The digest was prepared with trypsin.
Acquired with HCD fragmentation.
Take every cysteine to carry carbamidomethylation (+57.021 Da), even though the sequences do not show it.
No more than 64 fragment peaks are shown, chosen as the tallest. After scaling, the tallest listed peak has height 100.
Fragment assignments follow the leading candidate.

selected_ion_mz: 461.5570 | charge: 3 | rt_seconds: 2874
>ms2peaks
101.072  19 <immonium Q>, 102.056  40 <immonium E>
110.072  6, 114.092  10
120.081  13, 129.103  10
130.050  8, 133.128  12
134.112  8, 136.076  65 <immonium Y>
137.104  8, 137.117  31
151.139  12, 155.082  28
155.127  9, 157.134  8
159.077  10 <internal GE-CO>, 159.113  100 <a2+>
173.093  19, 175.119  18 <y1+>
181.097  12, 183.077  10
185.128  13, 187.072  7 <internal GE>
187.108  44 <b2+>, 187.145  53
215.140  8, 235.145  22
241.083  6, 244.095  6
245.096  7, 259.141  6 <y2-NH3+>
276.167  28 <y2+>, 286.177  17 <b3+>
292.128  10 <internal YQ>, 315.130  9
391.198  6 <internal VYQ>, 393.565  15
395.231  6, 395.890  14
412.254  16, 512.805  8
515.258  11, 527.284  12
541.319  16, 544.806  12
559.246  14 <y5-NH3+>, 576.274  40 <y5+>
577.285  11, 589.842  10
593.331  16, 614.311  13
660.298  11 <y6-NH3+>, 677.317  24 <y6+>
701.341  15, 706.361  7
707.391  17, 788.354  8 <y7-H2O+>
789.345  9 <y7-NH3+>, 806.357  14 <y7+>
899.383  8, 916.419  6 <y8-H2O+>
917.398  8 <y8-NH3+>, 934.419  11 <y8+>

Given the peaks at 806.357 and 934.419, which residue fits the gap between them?
The gap comes to 128.062. The residue that fits is glutamine (Q), residue mass 128.059.

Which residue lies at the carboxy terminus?
Arginine (R)

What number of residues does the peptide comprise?
Residues: 12.

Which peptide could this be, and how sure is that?
SVVYQETNGETR (high)